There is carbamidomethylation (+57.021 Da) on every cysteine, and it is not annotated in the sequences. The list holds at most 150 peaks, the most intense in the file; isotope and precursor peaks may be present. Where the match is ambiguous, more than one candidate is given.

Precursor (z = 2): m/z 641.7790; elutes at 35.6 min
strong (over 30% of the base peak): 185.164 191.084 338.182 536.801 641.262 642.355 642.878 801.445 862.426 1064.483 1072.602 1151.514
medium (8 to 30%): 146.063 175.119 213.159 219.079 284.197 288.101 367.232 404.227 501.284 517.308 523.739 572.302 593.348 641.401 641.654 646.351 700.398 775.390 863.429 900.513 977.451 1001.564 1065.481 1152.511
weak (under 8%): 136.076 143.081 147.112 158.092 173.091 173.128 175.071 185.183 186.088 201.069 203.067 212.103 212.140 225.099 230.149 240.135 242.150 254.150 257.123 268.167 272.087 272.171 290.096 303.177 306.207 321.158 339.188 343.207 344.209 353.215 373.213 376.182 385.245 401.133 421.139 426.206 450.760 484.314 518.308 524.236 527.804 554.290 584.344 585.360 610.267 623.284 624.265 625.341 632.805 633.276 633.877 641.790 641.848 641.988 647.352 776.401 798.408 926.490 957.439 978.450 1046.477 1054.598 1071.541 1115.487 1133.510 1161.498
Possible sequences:
#1 MSSDSEELTQR [confident]
Mods: none
Precursor error: -5.6 ppm
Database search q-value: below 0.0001
Measured neutral mass: 1281.543 Da
Residues the ladder does not order: none
Marked peaks: 158.092 -> y1-NH3; 175.119 -> y1; 191.084 -> a2; 201.069 -> b2-H2O; 219.079 -> b2; 272.087 -> int SSD-H2O; 288.101 -> b3-H2O; 290.096 -> int SSD; 303.177 -> y2; 404.227 -> y3; 421.139 -> b4; 517.308 -> y4; 518.308 -> y4 M+1; 523.739 -> y9-H2O++; 646.351 -> y5; 647.352 -> y5 M+1; 775.390 -> y6; 862.426 -> y7; 863.429 -> y7 M+1; 977.451 -> y8; 978.450 -> y8 M+1; 1046.477 -> y9-H2O; 1064.483 -> y9; 1065.481 -> y9 M+1; 1133.510 -> y10-H2O; 1151.514 -> y10; 1152.511 -> y10 M+1

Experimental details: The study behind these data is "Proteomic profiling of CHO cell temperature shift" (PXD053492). Source organism: Cricetulus griseus. Conditions of this sample: strain: CHO-K1 (monoclonal antibody producing); material: cells; medium: SFM-II; treatment: 37 °C (no shift). Digestion was done with trypsin. Instrument: Orbitrap Eclipse; fragmentation: HCD.